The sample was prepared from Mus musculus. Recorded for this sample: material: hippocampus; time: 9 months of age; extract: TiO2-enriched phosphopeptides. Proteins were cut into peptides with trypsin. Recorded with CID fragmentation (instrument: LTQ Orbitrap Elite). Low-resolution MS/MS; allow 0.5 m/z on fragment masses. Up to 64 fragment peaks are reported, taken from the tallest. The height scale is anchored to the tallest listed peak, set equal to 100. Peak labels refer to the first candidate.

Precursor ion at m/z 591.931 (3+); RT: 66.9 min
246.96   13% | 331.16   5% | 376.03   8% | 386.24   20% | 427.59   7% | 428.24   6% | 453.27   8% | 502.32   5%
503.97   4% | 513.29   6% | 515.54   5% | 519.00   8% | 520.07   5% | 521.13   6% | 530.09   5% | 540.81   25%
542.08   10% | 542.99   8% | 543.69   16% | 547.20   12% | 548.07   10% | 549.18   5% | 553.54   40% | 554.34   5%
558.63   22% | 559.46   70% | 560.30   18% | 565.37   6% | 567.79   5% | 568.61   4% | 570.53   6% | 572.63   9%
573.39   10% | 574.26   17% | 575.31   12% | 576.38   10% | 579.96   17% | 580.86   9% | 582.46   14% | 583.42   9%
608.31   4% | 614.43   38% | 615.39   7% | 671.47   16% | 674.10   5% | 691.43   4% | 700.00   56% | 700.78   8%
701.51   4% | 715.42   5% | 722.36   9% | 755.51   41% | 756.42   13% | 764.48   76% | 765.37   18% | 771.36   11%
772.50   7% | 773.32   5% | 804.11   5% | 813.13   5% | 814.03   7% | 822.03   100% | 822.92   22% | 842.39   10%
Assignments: 331.16 = y3 +LAK; 771.36 = y7; 386.24 = y7^2; 540.81 = y9^2 +KT(+79.97); 614.43 = y10^2 +F; 671.47 = y11^2 +N; 700.00 = y12^2 +G; 764.48 = y13^2 +E; 822.03 = y14^2 +D; 246.96 = b2 +MD; 376.03 = b3 +E; 547.20 = b5 +GN; 608.31 = b10^2; 722.36 = b12^2 +ID; 565.37 = y10-H3PO4^2; 715.42 = y13-H3PO4^2; 755.51 = y13-H2O^2; 530.09 = b5-NH3; 453.27 = b8-H3PO4^2; 559.46 = precursor-H3PO4^3; 772.50 = y7 isotope
Ranked matches:
1. MDEGNFKT(+79.97)PDIDLAK 0.99
Calculated mass: 1772.7692 Da
Cleavages seen: 9 of 14
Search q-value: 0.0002